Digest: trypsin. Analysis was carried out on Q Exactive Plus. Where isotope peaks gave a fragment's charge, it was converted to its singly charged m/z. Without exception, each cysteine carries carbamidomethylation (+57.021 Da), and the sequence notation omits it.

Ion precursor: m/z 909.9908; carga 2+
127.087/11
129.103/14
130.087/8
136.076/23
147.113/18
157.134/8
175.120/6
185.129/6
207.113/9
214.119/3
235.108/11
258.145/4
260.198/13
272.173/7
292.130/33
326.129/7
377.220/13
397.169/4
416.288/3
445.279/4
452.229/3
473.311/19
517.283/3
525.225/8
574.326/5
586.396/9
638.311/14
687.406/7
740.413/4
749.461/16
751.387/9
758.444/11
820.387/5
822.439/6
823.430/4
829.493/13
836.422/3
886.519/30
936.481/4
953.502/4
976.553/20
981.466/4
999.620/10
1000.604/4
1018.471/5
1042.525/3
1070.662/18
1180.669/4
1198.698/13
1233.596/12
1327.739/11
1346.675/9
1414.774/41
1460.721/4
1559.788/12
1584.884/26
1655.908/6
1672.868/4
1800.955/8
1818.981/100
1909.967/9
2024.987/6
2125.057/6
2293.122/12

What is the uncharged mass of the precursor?
1817.967 Da, found by subtracting 1.00728 from the m/z and multiplying the difference by 2.

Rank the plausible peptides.
YAGLSEQALHYIGGVIK
Confidence: 99%
Other possibilities: none

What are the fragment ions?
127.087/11 none
129.103/14 y1-18
130.087/8 y1-17
136.076/23 immonium Y
147.113/18 y1
157.134/8 int. AL-28
175.120/6 none
185.129/6 int. AL
207.113/9 a2
214.119/3 int. GGV
235.108/11 b2
258.145/4 int. GLS
260.198/13 y2
272.173/7 none
292.130/33 b3
326.129/7 none
377.220/13 none
397.169/4 none
416.288/3 y4
445.279/4 none
452.229/3 none
473.311/19 y5
517.283/3 none
525.225/8 none
574.326/5 none
586.396/9 y6
638.311/14 none
687.406/7 none
740.413/4 none
749.461/16 y7
751.387/9 none
758.444/11 none
820.387/5 b8
822.439/6 none
823.430/4 none
829.493/13 none
836.422/3 none
886.519/30 y8
936.481/4 none
953.502/4 none
976.553/20 none
981.466/4 none
999.620/10 none
1000.604/4 none
1018.471/5 none
1042.525/3 none
1070.662/18 none
1180.669/4 none
1198.698/13 y11
1233.596/12 b11
1327.739/11 y12
1346.675/9 b12
1414.774/41 y13
1460.721/4 b14
1559.788/12 b15
1584.884/26 y15
1655.908/6 y16
1672.868/4 b16
1800.955/8 none
1818.981/100 parent
1909.967/9 none
2024.987/6 none
2125.057/6 none
2293.122/12 none

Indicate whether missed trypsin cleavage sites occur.
There are none.

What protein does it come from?
Glutamine synthetase (TUM16652_00140, A0ABD0BJC3), residues 288 to 304 (other genes whose proteins hold it: 1).